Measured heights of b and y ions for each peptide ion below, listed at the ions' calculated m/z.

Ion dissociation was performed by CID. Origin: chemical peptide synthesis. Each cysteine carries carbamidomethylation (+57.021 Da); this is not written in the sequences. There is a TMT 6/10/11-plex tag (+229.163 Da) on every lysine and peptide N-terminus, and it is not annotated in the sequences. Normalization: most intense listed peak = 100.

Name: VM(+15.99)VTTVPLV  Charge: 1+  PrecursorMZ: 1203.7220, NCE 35
BEGIN PEAKS
(476.27,2) <b2>
(575.34,3) <b3>
(676.39,5) <b4>
(777.44,23) <b5>
(875.49,2) <y8>
(876.51,100) <b6>
(1086.64,10) <b8>
END PEAKS

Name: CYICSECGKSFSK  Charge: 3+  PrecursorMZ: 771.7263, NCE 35
BEGIN PEAKS
(376.28,13) <y1>
(390.20,27) <b1>
(463.31,20) <y2>
(527.84,10) <y5(2+)>
(553.26,33) <b2>
(556.35,20) <y6(2+)>
(610.38,20) <y3>
(636.36,70) <y7(2+)>
(666.35,30) <b3>
(697.41,47) <y4>
(700.88,7) <y8(2+)>
(744.40,30) <y9(2+)>
(808.89,50) <b9(2+)>
(824.42,77) <y10(2+)>
(826.38,13) <b4>
(852.40,23) <b10(2+)>
(880.96,53) <y11(2+)>
(913.41,10) <b5>
(925.94,20) <b11(2+)>
(962.49,90) <y12(2+)>
(969.45,20) <b12(2+)>
(1042.45,100) <b6>
(1054.67,3) <y5>
(1111.69,10) <y6>
(1202.48,10) <b7>
(1259.51,3) <b8>
END PEAKS

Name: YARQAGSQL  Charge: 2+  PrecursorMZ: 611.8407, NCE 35
BEGIN PEAKS
(260.16,2) <y2>
(374.72,7) <b4(2+)>
(393.23,10) <b1>
(410.24,6) <b5(2+)>
(438.75,5) <b6(2+)>
(464.27,6) <b2>
(475.25,1) <y5>
(482.26,13) <b7(2+)>
(546.29,100) <b8(2+)>
(603.31,43) <y6>
(620.37,7) <b3>
(748.43,3) <b4>
(759.41,5) <y7>
(819.47,5) <b5>
(830.45,22) <y8>
(876.49,4) <b6>
(963.52,7) <b7>
(1091.58,1) <b8>
END PEAKS

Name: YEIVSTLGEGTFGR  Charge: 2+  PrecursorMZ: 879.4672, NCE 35
BEGIN PEAKS
(362.17,4) <y7(2+)>
(379.21,3) <y3>
(393.23,28) <b1>
(480.26,3) <y4>
(522.28,100) <b2>
(537.28,62) <y5>
(635.36,73) <b3>
(666.32,6) <y6>
(723.34,36) <y7>
(734.43,65) <b4>
(821.46,23) <b5>
(836.43,21) <y8>
(922.51,16) <b6>
(937.47,22) <y9>
(1024.51,72) <y10>
(1035.59,18) <b7>
(1092.61,15) <b8>
(1123.57,65) <y11>
(1221.66,36) <b9>
(1236.66,49) <y12>
(1278.68,5) <b10>
(1365.70,35) <y13>
(1379.73,6) <b11>
(1526.79,2) <b12>
(1583.82,9) <b13>
END PEAKS

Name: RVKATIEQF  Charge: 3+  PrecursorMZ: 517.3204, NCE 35
BEGIN PEAKS
(166.09,12) <y1>
(294.14,2) <y2>
(386.27,2) <b1>
(421.80,7) <b3(2+)>
(457.32,9) <b4(2+)>
(485.34,21) <b2>
(507.84,19) <b5(2+)>
(564.39,16) <b6(2+)>
(628.91,70) <b7(2+)>
(637.32,14) <y5>
(692.94,100) <b8(2+)>
END PEAKS

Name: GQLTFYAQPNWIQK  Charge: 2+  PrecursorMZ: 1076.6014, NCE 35
BEGIN PEAKS
(376.28,8) <y1>
(415.25,10) <b2>
(504.33,15) <y2>
(528.33,9) <b3>
(617.42,10) <y3>
(629.38,17) <b4>
(776.45,24) <b5>
(803.50,9) <y4>
(917.54,4) <y5>
(939.51,34) <b6>
(1010.55,33) <b7>
(1014.59,100) <y6>
(1138.61,68) <b8>
(1142.65,12) <y7>
(1213.69,24) <y8>
(1349.71,5) <b10>
(1376.75,21) <y9>
(1523.82,10) <y10>
(1535.78,6) <b11>
(1624.87,10) <y11>
(1648.87,7) <b12>
(1737.95,3) <y12>
(1776.93,4) <b13>
END PEAKS

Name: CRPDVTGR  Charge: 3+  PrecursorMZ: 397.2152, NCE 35
BEGIN PEAKS
(116.57,2) <y2(2+)>
(167.10,5) <y3(2+)>
(175.12,22) <y1>
(216.63,2) <y4(2+)>
(232.14,38) <y2>
(273.65,3) <b2(2+)>
(274.15,59) <y5(2+)>
(322.18,25) <b3(2+)>
(333.19,92) <y3>
(379.69,49) <b4(2+)>
(390.20,11) <b1>
(400.72,2) <y7(2+)>
(429.23,12) <b5(2+)>
(432.26,43) <y4>
(479.75,38) <b6(2+)>
(508.26,100) <b7(2+)>
(546.30,21) <b2>
(547.28,15) <y5>
(643.35,46) <b3>
(644.34,20) <y6>
END PEAKS

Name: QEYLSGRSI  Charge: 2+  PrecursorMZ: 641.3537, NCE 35
BEGIN PEAKS
(219.13,5) <y2>
(358.23,21) <b1>
(375.24,1) <y3>
(398.22,3) <y7(2+)>
(432.26,6) <y4>
(487.27,41) <b2>
(519.29,18) <y5>
(532.29,100) <b7(2+)>
(575.81,60) <b8(2+)>
(650.33,19) <b3>
(763.42,31) <b4>
(795.44,47) <y7>
(850.45,19) <b5>
(907.47,10) <b6>
(924.48,33) <y8>
END PEAKS

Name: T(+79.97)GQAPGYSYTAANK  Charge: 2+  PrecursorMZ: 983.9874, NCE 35
BEGIN PEAKS
(376.28,5) <y1>
(411.18,16) <b1>
(468.21,2) <b2>
(490.32,9) <y2>
(561.36,10) <y3>
(596.26,25) <b3>
(632.39,9) <y4>
(650.84,2) <y10(2+)>
(667.30,46) <b4>
(686.36,1) <y11(2+)>
(733.44,11) <y5>
(821.38,3) <b6>
(896.50,12) <y6>
(1071.47,1) <b8>
(1146.60,7) <y8>
(1203.62,4) <y9>
(1234.53,1) <b9>
(1300.67,100) <y10>
(1371.71,23) <y11>
(1477.66,5) <b12>
(1499.77,2) <y12>
(1556.79,35) <y13>
(1591.70,3) <b13>
END PEAKS

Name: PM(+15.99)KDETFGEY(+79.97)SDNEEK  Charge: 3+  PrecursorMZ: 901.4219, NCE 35
BEGIN PEAKS
(376.28,25) <y1>
(416.26,4) <b3(2+)>
(474.26,69) <b2>
(505.32,29) <y2>
(538.30,26) <b5(2+)>
(588.82,19) <b6(2+)>
(597.25,1) <y7(2+)>
(634.36,14) <y3>
(661.77,2) <y8(2+)>
(662.35,42) <b7(2+)>
(690.28,13) <y9(2+)>
(748.40,100) <y4>
(755.39,31) <b9(2+)>
(763.82,4) <y10(2+)>
(814.34,5) <y11(2+)>
(831.52,12) <b3>
(863.43,48) <y5>
(876.90,24) <b10(2+)>
(878.86,7) <y12(2+)>
(920.42,7) <b11(2+)>
(936.37,1) <y13(2+)>
(946.54,35) <b4>
(950.46,32) <y6>
(977.93,90) <b12(2+)>
(1034.95,6) <b13(2+)>
(1075.59,4) <b5>
(1099.47,22) <b14(2+)>
(1115.00,8) <y14(2+)>
(1163.99,29) <b15(2+)>
(1176.63,6) <b6>
(1188.52,7) <y15(2+)>
(1193.49,35) <y7>
(1322.54,3) <y8>
(1323.70,5) <b7>
(1379.56,32) <y9>
(1380.72,16) <b8>
(1509.77,2) <b9>
(1526.62,10) <y10>
(1627.67,11) <y11>
(1756.72,8) <y12>
(1871.74,2) <y13>
END PEAKS

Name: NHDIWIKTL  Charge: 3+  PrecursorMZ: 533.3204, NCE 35
BEGIN PEAKS
(233.15,4) <y2>
(241.14,2) <b2(2+)>
(298.65,52) <b3(2+)>
(344.21,2) <b1>
(352.25,2) <y4(2+)>
(355.20,78) <b4(2+)>
(445.29,20) <y5(2+)>
(448.23,100) <b5(2+)>
(481.27,6) <b2>
(501.83,2) <y6(2+)>
(504.78,42) <b6(2+)>
(590.41,78) <y3>
(596.30,18) <b3>
(683.41,28) <b7(2+)>
(703.49,40) <y4>
(709.38,42) <b4>
(733.93,4) <b8(2+)>
(889.57,32) <y5>
(895.46,6) <b5>
END PEAKS

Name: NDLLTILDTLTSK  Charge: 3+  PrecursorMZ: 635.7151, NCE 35
BEGIN PEAKS
(376.28,100) <y1>
(447.26,3) <y6(2+)>
(459.24,1) <b2>
(463.31,57) <y2>
(503.80,3) <y7(2+)>
(560.34,5) <y8(2+)>
(564.36,98) <y3>
(572.32,1) <b3>
(610.87,2) <y9(2+)>
(667.41,2) <y10(2+)>
(677.44,6) <y4>
(685.41,7) <b4>
(723.95,2) <y11(2+)>
(778.49,2) <y5>
(786.46,3) <b5>
(899.54,5) <b6>
(1012.62,2) <b7>
(1127.65,1) <b8>
(1228.70,2) <b9>
END PEAKS